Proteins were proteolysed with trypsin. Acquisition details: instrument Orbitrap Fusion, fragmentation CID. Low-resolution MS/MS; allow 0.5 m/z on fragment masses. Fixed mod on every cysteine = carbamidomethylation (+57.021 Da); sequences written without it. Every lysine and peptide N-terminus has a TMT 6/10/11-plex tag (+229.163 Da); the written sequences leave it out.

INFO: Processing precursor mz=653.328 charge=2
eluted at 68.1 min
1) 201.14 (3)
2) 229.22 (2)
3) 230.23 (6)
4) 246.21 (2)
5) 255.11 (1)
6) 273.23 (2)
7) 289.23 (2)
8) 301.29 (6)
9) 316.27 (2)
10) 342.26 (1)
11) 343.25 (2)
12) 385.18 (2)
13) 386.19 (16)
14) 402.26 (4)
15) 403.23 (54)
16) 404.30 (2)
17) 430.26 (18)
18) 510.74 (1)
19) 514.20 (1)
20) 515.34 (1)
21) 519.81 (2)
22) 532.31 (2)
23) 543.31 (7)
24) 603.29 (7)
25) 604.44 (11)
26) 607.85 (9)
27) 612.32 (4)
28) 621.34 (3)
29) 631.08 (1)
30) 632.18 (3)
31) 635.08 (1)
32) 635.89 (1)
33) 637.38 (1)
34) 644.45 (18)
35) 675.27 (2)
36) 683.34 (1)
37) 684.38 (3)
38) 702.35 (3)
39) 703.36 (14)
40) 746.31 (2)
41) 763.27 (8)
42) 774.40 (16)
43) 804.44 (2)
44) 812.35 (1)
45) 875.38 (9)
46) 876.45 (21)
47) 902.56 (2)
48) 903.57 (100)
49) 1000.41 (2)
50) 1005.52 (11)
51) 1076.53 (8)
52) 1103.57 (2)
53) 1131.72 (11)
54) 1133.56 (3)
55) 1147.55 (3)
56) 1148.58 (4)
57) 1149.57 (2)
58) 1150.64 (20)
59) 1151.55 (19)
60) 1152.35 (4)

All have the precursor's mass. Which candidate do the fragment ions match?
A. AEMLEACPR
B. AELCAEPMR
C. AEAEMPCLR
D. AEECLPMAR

B, that is, AELCAEPMR. How many b and y ions match? 7 for A, 14 for B, 7 for C and 6 for D.

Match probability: 99%
Matched peaks: 403.23 is y3, 532.31 is y4, 603.29 is y5, 763.27 is y6, 876.45 is y7, 1005.52 is y8, 301.29 is b1, 430.26 is b2, 543.31 is b3, 703.36 is b4, 774.40 is b5, 903.57 is b6, 1131.72 is b8, 289.23 is y2-NH3, 385.18 is y3-H2O, 386.19 is y3-NH3, 746.31 is y6-NH3, 273.23 is a1, 402.26 is a2, 875.38 is a6, 644.45 is parent-H2O++, 404.30 is y3 13C